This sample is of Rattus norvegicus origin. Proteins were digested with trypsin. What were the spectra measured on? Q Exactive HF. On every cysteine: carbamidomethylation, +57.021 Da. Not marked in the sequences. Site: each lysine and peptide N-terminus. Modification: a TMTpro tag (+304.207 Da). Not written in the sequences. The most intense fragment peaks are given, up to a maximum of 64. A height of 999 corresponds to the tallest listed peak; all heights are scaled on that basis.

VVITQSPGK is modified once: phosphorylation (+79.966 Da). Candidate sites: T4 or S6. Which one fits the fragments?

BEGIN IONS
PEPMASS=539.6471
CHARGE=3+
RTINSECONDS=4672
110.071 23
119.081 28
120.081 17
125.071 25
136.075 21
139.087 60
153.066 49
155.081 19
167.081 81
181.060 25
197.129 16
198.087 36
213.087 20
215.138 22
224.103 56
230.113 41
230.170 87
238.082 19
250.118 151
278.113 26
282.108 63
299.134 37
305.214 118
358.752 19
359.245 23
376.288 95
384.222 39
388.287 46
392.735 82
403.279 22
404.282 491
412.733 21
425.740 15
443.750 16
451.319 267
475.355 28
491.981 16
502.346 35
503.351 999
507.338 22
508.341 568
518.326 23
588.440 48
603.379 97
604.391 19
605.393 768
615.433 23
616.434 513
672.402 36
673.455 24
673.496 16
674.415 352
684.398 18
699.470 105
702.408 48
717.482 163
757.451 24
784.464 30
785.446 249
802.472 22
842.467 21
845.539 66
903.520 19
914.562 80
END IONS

The modification sits at S6, so the peptide is VVITQS(+79.97)PGK. A fit to b4 at 717.482 and b5 at 845.539 is obtained with S6 and not with T4.

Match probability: 99%
Fragment matches:
ion	m/z
y1 +K	451.319
y2 +G	508.341
y3 +P	605.393
b1 +V	404.282
b2 +V	503.351
b3 +I	616.434
b4 +T	717.482
b5 +Q	845.539
y4-H3PO4	674.415
y5-H3PO4	802.472
y6-H3PO4	903.520
b4-H2O	699.470
b6-H3PO4	914.562
a1	376.288
a2	475.355
a3	588.440
PG internal	155.081
IT-H2O internal	197.129
IT internal	215.138
TQ internal	230.113
intact tag	305.214